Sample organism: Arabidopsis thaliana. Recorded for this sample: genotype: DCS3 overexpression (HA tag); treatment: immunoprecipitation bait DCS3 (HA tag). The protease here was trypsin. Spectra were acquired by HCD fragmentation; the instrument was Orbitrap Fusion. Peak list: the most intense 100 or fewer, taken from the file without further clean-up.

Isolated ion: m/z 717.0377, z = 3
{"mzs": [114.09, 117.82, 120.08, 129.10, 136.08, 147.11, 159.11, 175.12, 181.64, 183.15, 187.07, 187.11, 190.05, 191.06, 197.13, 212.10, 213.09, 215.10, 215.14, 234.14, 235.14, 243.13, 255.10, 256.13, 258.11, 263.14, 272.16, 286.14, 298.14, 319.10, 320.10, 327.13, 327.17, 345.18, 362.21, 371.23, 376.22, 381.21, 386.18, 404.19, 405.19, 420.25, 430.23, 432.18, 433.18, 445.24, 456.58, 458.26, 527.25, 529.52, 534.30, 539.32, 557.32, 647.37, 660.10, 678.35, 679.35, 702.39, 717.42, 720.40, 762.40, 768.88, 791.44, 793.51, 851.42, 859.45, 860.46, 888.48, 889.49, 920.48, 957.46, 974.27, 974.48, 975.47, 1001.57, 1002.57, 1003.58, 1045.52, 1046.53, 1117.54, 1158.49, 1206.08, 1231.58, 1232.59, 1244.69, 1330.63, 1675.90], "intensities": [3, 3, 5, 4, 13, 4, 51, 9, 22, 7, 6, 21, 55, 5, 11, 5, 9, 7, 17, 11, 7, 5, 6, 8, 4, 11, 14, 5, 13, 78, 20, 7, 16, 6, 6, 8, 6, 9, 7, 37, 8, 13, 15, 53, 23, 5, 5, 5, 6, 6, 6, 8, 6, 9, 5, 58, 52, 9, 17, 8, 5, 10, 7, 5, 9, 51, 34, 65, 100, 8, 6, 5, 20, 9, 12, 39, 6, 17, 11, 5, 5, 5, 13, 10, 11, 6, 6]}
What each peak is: y1 +K 147.11, y2 +S 234.14, y4 +SV 420.25, y6 +NL 647.37, y7 +D 762.40, y8 +P 859.45, y8 2+ 430.23, y9 +D 974.48, y10 +A 1045.52, y12 +DA 1231.58, y13 +V 1330.63, b2 +SV 187.11, b4 +SA 345.18, b5 +I 458.26, b6 +V 557.32, b7 +Y 720.40, y1-H2O 129.10, y9-NH3 957.46, b3-H2O 256.13, b4-H2O 327.17, b6-H2O 539.32, b7-H2O 702.39, a2 159.11, internal-DAA 258.11, internal-SAI 272.16, internal-VDA 286.14, internal-PDN 327.13, internal-VSAI 371.23, internal-IVY 376.22, imm. Y 136.08, y8 M+1 860.46, y10 M+1 1046.53, y12 M+1 1232.59
Call: SVSAIVYVVDAADPDNLSVSK
Estimated probability: 0.99
Modified residues: none; Calculated mass: 2148.0950 Da; Mass error: -1.7 ppm; Matched intensity: 32%; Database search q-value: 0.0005; Protein: ADP-ribosylation factor-like protein 8b (ARL8B, Q93Y31); Protein positions: 87-107; Organism: Arabidopsis thaliana; Measured neutral mass: 2148.091 Da; Residues the ladder does not order: S1-V2, S3-A4, D10-A11, N16-L17, S18-V19